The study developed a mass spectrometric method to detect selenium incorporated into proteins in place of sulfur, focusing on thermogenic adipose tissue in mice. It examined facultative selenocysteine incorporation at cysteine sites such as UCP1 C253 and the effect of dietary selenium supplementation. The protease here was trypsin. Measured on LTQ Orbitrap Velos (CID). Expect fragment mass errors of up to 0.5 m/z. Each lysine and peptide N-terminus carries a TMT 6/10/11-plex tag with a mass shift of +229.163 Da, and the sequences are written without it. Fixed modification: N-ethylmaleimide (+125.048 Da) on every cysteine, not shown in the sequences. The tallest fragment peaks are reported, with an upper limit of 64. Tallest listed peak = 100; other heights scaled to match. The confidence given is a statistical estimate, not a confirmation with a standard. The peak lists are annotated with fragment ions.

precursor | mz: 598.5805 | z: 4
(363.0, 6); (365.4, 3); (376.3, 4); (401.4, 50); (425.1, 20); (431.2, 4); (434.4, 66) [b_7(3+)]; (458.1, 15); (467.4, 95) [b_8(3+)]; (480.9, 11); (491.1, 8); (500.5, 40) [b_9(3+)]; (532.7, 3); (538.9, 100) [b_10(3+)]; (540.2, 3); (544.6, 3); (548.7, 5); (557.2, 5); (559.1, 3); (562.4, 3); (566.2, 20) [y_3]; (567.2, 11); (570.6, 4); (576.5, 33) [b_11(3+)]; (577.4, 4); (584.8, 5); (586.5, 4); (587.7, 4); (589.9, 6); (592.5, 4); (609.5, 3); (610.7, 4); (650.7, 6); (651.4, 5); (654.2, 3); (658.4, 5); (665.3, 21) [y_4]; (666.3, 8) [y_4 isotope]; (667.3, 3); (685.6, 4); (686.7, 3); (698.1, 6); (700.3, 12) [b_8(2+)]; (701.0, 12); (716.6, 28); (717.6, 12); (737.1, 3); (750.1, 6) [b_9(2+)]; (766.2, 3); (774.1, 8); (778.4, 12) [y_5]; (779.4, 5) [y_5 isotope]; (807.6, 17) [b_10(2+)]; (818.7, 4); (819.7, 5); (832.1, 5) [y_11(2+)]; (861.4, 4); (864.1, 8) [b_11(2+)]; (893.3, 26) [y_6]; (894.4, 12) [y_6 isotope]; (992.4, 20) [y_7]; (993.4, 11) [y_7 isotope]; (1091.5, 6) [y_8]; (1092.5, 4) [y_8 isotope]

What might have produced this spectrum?
NTFHKDVVVDLVCYR
Confidence in the match: 99%
Also possible: none

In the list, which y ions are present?
y3, y4, y5, y6, y7, y8 and y11.

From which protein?
2-oxoglutarate dehydrogenase complex component E1 (Ogdh, Q60597), residues 495 to 509.

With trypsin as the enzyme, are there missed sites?
The number of missed sites is 1: after K5.

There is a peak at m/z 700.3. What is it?
The m/z 700.3 peak is b_8(2+), meaning the first 8 residues (NTFHKDVV), charge 2+.